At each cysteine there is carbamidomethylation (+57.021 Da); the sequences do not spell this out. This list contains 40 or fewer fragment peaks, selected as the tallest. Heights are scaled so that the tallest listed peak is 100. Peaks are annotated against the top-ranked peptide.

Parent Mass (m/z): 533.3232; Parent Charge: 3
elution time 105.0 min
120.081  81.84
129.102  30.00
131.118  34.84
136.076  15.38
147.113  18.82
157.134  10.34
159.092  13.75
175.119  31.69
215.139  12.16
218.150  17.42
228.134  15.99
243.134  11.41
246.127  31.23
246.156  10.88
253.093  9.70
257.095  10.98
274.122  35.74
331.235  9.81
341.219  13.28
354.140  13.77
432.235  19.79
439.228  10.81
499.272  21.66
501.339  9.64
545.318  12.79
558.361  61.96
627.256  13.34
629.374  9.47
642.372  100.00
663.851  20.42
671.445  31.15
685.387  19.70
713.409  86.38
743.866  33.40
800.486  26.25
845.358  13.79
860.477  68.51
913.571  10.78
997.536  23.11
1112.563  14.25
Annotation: 147.113 y1+ +K; 218.150 y2+ +A; 331.235 y3+ +L; 501.339 y5+ +GL; 558.361 y6+ +G; 671.445 y7+ +L; 800.486 y8+ +E; 913.571 y9+ +L; 685.387 b6+; 129.102 y1-H2O+
Best hit: VKEQSILELGGLLAK
Confidence: confident
Formula: C72H128N18O22
Precursor mass error: +1.7 ppm
Backbone bonds with an ion: 8 of 14
Probably co-isolated: ICLTDHFAPLWAR/3 at m/z 533.94, with 175.119 y1+; 246.156 y2+; 274.122 b2+; 432.235 y3+; 545.318 y4+; 642.372 y5+; 713.409 y6+; 860.477 y7+; 997.536 y8+; 1112.563 y9+

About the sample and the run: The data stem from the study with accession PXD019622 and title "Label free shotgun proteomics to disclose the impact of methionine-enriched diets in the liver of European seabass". The sample analysed here came from Dicentrarchus labrax. Sample details: material: liver; time: 85 days of feeding. The digest was prepared with trypsin. Instrument of acquisition: Q Exactive.